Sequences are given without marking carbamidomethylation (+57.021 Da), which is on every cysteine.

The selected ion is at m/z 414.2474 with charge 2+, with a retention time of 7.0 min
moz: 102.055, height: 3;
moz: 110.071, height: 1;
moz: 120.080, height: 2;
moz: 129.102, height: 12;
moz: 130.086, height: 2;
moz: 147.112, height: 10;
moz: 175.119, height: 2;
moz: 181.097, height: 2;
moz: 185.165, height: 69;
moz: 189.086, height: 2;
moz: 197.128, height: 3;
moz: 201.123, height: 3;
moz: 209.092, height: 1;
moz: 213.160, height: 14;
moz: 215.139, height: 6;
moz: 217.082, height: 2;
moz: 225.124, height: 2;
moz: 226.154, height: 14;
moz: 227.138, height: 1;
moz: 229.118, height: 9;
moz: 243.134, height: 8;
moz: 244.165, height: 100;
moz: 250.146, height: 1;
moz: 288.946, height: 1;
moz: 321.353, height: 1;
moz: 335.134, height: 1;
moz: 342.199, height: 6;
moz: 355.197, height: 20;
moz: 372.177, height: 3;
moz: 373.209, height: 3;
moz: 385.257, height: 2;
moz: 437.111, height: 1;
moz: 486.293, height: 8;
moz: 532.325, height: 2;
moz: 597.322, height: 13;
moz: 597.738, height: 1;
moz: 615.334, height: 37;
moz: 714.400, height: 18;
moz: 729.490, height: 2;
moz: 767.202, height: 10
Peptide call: LVELEPK
Estimated probability: 99%
Alternative assignments: none
PTMs: none
Formula: C38H66N8O12
Calculated monoisotopic mass: 826.4800 Da
Precursor error: +0.3 ppm
Intensity explained: 90%
Bonds covered: 6 of 6
Measured neutral mass: 826.480 Da
Order not shown by the fragments: none
Peak annotations:
moz: 102.055, height: 3, label: immonium E;
moz: 110.071, height: 1, label: ?;
moz: 120.080, height: 2, label: ?;
moz: 129.102, height: 12, label: y1-H2O;
moz: 130.086, height: 2, label: y1-NH3;
moz: 147.112, height: 10, label: y1;
moz: 175.119, height: 2, label: ?;
moz: 181.097, height: 2, label: ?;
moz: 185.165, height: 69, label: a2;
moz: 189.086, height: 2, label: ?;
moz: 197.128, height: 3, label: ?;
moz: 201.123, height: 3, label: VE-CO internal;
moz: 209.092, height: 1, label: ?;
moz: 213.160, height: 14, label: b2;
moz: 215.139, height: 6, label: EL-CO internal;
moz: 217.082, height: 2, label: ?;
moz: 225.124, height: 2, label: EL-H2O internal;
moz: 226.154, height: 14, label: y2-H2O;
moz: 227.138, height: 1, label: y2-NH3;
moz: 229.118, height: 9, label: VE internal;
moz: 243.134, height: 8, label: EL internal;
moz: 244.165, height: 100, label: y2;
moz: 250.146, height: 1, label: ?;
moz: 288.946, height: 1, label: ?;
moz: 321.353, height: 1, label: ?;
moz: 335.134, height: 1, label: ?;
moz: 342.199, height: 6, label: b3;
moz: 355.197, height: 20, label: y3-H2O;
moz: 372.177, height: 3, label: ELE internal;
moz: 373.209, height: 3, label: y3;
moz: 385.257, height: 2, label: ?;
moz: 437.111, height: 1, label: ?;
moz: 486.293, height: 8, label: y4;
moz: 532.325, height: 2, label: ?;
moz: 597.322, height: 13, label: y5-H2O;
moz: 597.738, height: 1, label: ?;
moz: 615.334, height: 37, label: y5;
moz: 714.400, height: 18, label: y6;
moz: 729.490, height: 2, label: ?;
moz: 767.202, height: 10, label: ?

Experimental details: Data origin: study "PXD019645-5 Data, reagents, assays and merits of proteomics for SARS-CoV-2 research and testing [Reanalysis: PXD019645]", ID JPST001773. Protease: trypsin. Mass spectrometer used: Orbitrap Fusion Lumos.